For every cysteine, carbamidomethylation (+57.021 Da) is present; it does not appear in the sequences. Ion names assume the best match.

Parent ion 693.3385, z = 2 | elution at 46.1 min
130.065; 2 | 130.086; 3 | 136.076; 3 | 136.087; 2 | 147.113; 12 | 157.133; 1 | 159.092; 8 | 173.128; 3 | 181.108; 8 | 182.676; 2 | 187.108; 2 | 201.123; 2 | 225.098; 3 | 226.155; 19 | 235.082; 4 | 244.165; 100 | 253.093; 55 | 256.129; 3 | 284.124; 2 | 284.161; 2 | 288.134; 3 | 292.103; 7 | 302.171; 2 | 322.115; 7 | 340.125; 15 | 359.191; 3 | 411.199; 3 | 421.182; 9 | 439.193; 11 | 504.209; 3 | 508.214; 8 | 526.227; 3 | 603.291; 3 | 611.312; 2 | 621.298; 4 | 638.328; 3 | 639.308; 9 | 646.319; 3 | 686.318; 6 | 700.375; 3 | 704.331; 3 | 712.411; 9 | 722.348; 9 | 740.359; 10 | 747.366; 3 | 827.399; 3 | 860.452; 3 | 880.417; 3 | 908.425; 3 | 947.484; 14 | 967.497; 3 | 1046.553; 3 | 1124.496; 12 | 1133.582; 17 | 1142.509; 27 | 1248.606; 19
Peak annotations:
- 130.086: y1-NH3
- 147.113: y1
- 159.092: immonium W
- 173.128: int(SL-CO)
- 187.108: int(SV)
- 201.123: int(SL)
- 225.098: a2
- 226.155: y2-H2O
- 235.082: b2-H2O
- 244.165: y2
- 253.093: b2
- 284.161: int(SLT-H2O)
- 288.134: int(TW)
- 302.171: int(SLT)
- 322.115: b3-H2O
- 340.125: b3
- 359.191: y3
- 411.199: a4
- 421.182: b4-H2O
- 439.193: b4
- 504.209: int(TWTD)
- 508.214: b5-H2O
- 526.227: b5
- 611.312: a6
- 621.298: b6-H2O
- 639.308: b6
- 646.319: y5
- 722.348: b7-H2O
- 740.359: b7
- 747.366: y6
- 860.452: y7
- 908.425: b8-H2O
- 947.484: y8
- 1046.553: y9
- 1124.496: b10-H2O
- 1133.582: y10
- 1142.509: b10
- 1248.606: y11
Peptide candidates:
1. HDSVSLTWTDPK (99%)
Theoretical neutral mass: 1384.6623 Da | Precursor error: +0.1 ppm | Share of listed intensity explained: 86% | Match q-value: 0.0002 | Organism: Mus musculus | Neutral mass: 1384.662 Da | Residues the ladder does not order: W8-T9

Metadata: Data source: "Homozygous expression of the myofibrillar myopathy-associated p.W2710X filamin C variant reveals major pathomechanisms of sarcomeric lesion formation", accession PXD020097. Species of origin: Mus musculus. Sample conditions: material: soleus muscle fiber sarcoplasm, laser-microdissected; extract: tryptic digest. Protein cleavage by trypsin. Instrument of acquisition: Q Exactive.